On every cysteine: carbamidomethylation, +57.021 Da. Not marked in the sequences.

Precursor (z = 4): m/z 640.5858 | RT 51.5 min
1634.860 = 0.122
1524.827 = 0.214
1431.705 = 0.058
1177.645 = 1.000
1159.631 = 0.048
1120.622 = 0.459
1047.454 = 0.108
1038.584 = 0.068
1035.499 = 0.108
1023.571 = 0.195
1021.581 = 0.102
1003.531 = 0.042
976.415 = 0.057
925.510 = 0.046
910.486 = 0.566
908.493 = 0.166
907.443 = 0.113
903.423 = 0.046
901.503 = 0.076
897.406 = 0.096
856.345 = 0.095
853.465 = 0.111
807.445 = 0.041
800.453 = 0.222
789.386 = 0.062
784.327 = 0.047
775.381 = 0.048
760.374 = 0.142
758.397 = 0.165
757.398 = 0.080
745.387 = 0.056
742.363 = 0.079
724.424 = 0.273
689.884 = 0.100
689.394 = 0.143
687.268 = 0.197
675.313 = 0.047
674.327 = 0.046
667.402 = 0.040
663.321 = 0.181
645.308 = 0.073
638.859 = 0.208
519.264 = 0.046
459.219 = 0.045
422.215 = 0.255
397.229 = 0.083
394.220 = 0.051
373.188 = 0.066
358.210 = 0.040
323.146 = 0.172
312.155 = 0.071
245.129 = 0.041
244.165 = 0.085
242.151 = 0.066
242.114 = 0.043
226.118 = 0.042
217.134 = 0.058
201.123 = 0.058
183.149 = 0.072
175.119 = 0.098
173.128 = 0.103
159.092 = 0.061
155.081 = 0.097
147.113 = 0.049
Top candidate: GQHVPGSPFQFTVGPLGEGGAHKVR (confidence 99%)
Modifications: none
Molecular formula: C115H175N35O32
Precursor mass error: -0.1 ppm
Bonds covered: 16 of 24
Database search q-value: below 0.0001
Precursor neutral mass: 2558.314 Da
Order not shown by the fragments: G1-H3, G6-S7, F11-T12, G20-V24
Fragment matches:
1634.860 = 0.122 ?
1524.827 = 0.214 y15
1431.705 = 0.058 ?
1177.645 = 1.000 y12
1159.631 = 0.048 y12-H2O
1120.622 = 0.459 y11
1047.454 = 0.108 ?
1038.584 = 0.068 ?
1035.499 = 0.108 b10
1023.571 = 0.195 y10
1021.581 = 0.102 ?
1003.531 = 0.042 ?
976.415 = 0.057 ?
925.510 = 0.046 ?
910.486 = 0.566 y9
908.493 = 0.166 ?
907.443 = 0.113 b9
903.423 = 0.046 ?
901.503 = 0.076 ?
897.406 = 0.096 ?
856.345 = 0.095 ?
853.465 = 0.111 y8
807.445 = 0.041 ?
800.453 = 0.222 ?
789.386 = 0.062 ?
784.327 = 0.047 ?
775.381 = 0.048 ?
760.374 = 0.142 b8
758.397 = 0.165 ?
757.398 = 0.080 ?
745.387 = 0.056 ?
742.363 = 0.079 b8-H2O
724.424 = 0.273 y7
689.884 = 0.100 ?
689.394 = 0.143 ?
687.268 = 0.197 ?
675.313 = 0.047 ?
674.327 = 0.046 ?
667.402 = 0.040 y6
663.321 = 0.181 b7
645.308 = 0.073 b7-H2O
638.859 = 0.208 y13++
519.264 = 0.046 b5
459.219 = 0.045 ?
422.215 = 0.255 b4
397.229 = 0.083 ?
394.220 = 0.051 a4
373.188 = 0.066 PFQ internal
358.210 = 0.040 ?
323.146 = 0.172 b3
312.155 = 0.071 ?
245.129 = 0.041 PF internal
244.165 = 0.085 ?
242.151 = 0.066 ?
242.114 = 0.043 PGS internal
226.118 = 0.042 ?
217.134 = 0.058 PF-CO internal
201.123 = 0.058 TV internal
183.149 = 0.072 ?
175.119 = 0.098 y1
173.128 = 0.103 TV-CO internal
159.092 = 0.061 ?
155.081 = 0.097 PG internal
147.113 = 0.049 ?

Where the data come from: Sample from Homo sapiens. Conditions of this sample: material: laser-microdissected glomeruli (FFPE kidney biopsy); clinical group: C3 glomerulonephritis. The protease here was trypsin.